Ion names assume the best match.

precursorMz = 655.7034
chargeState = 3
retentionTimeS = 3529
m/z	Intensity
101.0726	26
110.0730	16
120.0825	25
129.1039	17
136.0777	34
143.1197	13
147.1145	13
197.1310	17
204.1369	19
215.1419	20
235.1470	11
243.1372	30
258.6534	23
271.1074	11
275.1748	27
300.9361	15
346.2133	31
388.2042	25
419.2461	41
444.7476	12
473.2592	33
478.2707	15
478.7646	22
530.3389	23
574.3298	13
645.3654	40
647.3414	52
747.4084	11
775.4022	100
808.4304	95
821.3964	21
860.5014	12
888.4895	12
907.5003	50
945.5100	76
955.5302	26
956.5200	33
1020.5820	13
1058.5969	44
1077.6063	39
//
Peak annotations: 775.4022 b6, 808.4304 y8, 945.5100 b8, 647.3414 b5, 907.5003 y9, 1058.5969 b9, 419.2461 b3, 645.3654 y7, 1077.6063 y11, 136.0777 immonium Y, 473.2592 b8^2, 346.2133 y4, 275.1748 y3, 101.0726 immonium Q, 120.0825 b2-NH3^2, 388.2042 b6^2, 258.6534 b4^2, 530.3389 y6, 204.1369 y2, 129.1039 y1-H2O, 147.1145 y1, 1020.5820 y10, 888.4895 b7, 444.7476 b7^2, 747.4084 a6
First choice: RVYPMQIGLVYDALAAGK (99%)
Modified residues: none
Formula: C90H145N23O24S
Theoretical neutral mass: 1964.0554 Da
Precursor error: +16.8 ppm

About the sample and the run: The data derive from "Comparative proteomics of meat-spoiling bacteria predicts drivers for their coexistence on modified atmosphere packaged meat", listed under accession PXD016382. The sample: material: bacterial cells; medium: meat simulation medium; time: exponential growth phase. Peptides were generated by digestion with trypsin. Acquisition: HCD on Q Exactive HF-X.